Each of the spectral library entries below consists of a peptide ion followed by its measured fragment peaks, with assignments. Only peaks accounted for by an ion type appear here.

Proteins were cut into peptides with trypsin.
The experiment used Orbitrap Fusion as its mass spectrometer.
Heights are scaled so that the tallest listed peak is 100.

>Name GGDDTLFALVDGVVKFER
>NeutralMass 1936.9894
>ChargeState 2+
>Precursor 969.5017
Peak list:
1492.845, 15 [y13]
1379.759, 77 [y12]
1232.688, 97 [y11]
1161.658, 75 [y10]
1104.517, 15 [b11]
1048.570, 83 [y9]
989.485, 9 [b10]
960.487, 20 [p-H2O²⁺]
949.505, 93 [y8]
890.425, 23 [b9]
872.413, 8 [b9-H2O]
855.463, 10 [y15²⁺ isotope]
854.965, 9 [y15²⁺]
834.477, 100 [y7]
797.460, 9 [y14²⁺]
777.339, 22 [b8]
759.325, 10 [b8-H2O]
746.929, 13 [y13²⁺]
706.301, 11 [b7]
690.379, 21 [y12²⁺]
688.294, 20 [b7-H2O]
678.403, 13 [y5]
616.841, 11 [y11²⁺]
579.325, 16 [y4]
559.234, 30 [b6]
541.226, 26 [b6-H2O]
531.243, 13 [a6]
451.229, 14 [y3]
446.150, 22 [b5]
428.138, 15 [b5-H2O]
345.102, 8 [b4]
215.137, 15 [TL internal]
175.119, 13 [y1]
//
Estimated confidence: very strong